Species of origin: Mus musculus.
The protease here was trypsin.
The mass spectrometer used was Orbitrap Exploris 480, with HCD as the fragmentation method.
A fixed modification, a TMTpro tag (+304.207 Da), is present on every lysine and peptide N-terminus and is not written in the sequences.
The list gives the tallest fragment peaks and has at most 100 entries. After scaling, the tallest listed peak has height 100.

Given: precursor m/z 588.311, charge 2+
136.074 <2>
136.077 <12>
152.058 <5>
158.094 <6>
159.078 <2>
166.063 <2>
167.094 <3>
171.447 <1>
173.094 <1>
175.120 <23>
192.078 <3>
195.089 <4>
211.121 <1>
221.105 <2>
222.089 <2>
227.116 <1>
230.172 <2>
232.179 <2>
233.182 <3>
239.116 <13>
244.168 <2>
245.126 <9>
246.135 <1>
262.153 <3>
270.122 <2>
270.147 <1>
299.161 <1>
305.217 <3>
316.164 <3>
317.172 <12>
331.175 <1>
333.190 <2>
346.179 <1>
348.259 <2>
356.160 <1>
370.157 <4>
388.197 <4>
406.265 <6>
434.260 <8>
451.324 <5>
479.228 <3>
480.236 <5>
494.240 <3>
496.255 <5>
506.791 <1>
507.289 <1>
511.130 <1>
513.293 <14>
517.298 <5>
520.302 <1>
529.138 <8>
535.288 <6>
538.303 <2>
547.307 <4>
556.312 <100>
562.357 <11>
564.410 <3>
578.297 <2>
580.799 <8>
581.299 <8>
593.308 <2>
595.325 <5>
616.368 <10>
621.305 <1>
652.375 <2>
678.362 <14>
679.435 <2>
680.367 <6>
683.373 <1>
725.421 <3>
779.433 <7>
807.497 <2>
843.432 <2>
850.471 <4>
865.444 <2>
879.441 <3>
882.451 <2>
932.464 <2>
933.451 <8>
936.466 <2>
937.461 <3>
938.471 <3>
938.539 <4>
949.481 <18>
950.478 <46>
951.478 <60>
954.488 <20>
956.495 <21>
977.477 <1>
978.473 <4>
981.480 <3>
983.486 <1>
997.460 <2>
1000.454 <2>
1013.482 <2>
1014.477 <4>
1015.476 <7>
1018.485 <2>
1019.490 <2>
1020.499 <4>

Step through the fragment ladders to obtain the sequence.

The neutral mass is 1174.607 Da for the 2+ precursor at m/z 588.311.

y series, C-terminal end first, starting from the mass of water plus a proton (19.018):
y1 175.120: +156.102 = R
y2 262.153: +87.033 = S
y3 333.190: +71.037 = A
y4 496.255: +163.065 = Y
y5 595.325: +99.070 = V
Subtracting the last y ion from MH+: 580.29 = a gap that fits E + M(+15.99), after taking off the terminal +304.21 (order open)

The b ions, taken from the N-terminus, build up from a proton (1.007):
b1 434.260: +433.253 = E with the terminal +304.21
b2 581.299: +147.039 = M(+15.99)
b3 680.367: +99.068 = V
b4 843.432: +163.065 = Y
Delta mass, final b ion to full peptide (MH+ minus water): 314.17 = a gap, not read here

The peptide comes out as EM(ox)VYASR, calculated mass 1174.598 Da.

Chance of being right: 99%
Assignments:
parent-CH4SO++: 556.312
y1: 175.120
y6-CH4SO: 678.362
Y immonium: 136.077
b3-CH4SO: 616.368
y2-NH3: 245.126
b2: 581.299
b1: 434.260
b4-CH4SO: 779.433
a1: 406.265
y1-NH3: 158.094
b3: 680.367
y4: 496.255
y5: 595.325
b2-CH4SO: 517.298
b5-CH4SO: 850.471
y4-NH3: 479.228
y2: 262.153
tag ion: 305.217
y3-NH3: 316.164
y3: 333.190
b4: 843.432
a3: 652.375
y5-NH3: 578.297
b6-H2O: 983.486